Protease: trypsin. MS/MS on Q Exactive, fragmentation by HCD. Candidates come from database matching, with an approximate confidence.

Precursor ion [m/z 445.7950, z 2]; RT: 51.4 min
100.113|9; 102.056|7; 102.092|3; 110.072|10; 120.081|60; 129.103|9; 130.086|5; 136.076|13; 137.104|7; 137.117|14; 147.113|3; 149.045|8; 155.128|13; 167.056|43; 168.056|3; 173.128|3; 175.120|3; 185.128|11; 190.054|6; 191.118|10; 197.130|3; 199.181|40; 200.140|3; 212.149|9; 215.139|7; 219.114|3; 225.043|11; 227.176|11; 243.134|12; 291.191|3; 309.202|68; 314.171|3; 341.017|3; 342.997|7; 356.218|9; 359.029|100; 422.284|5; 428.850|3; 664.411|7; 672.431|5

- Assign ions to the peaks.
  102.056,Imm-E
137.117,y1-H2O+
155.128,y1+
199.181,a2+
212.149,y2+
227.176,b2+
291.191,y3-H2O+
309.202,y3+
356.218,b3+
422.284,y4+
664.411,y6+

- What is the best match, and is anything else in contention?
  LLELLPGK[Label:13C(6)15N(2)] (firm)

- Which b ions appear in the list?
  b2 and b3.